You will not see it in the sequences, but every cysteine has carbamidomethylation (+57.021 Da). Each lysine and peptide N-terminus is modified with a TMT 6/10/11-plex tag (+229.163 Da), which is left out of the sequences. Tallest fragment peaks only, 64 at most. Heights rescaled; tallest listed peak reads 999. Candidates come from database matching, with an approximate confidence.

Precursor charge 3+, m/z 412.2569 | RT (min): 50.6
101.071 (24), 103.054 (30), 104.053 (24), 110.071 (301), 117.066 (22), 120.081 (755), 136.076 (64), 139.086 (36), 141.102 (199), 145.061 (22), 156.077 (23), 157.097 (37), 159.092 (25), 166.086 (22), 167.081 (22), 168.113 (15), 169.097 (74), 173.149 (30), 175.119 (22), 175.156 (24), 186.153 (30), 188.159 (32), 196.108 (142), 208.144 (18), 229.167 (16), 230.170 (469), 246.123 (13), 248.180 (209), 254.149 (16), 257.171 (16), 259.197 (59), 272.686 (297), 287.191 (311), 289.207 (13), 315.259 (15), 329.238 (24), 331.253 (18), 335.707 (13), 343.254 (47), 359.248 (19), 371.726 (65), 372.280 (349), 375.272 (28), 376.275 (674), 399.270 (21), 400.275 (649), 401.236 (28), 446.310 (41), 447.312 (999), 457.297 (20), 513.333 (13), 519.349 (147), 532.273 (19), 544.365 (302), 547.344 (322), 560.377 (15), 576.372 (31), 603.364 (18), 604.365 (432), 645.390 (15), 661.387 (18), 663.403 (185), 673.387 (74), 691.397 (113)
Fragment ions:
m/z 117.066: internal GS-CO
m/z 120.081: F immonium
m/z 141.102: internal PA-CO
m/z 145.061: internal GS
m/z 169.097: internal PA
m/z 230.170: tag ion
m/z 259.197: a1
m/z 272.686: y3^2
m/z 287.191: b1
m/z 335.707: y5-H2O^2
m/z 359.248: y1-NH3
m/z 372.280: a2
m/z 376.275: y1
m/z 400.275: b2
m/z 447.312: y2
m/z 519.349: a3
m/z 544.365: y3
m/z 547.344: b3
m/z 576.372: a4
m/z 604.365: b4
m/z 663.403: a5
m/z 673.387: b5-H2O
m/z 691.397: b5
Possible peptides:
1. GLFGSPAK [near certain, 99%]
Calculated mass: 1233.7487 Da | Backbone bonds with an ion: 7 of 7 | Source protein: Myeloid-specific peroxidase (mpx, I3J6I9) | Location: 539-546 | Species: Oreochromis niloticus | Neutral mass: 1233.749 Da | Stretches of unproven order: none

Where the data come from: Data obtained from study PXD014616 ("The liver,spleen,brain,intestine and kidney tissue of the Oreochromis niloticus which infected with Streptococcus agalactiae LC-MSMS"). Species: Oreochromis niloticus niloticus. The sample: fraction: 10. Protease used: trypsin. Spectra from Q Exactive, fragmentation method HCD.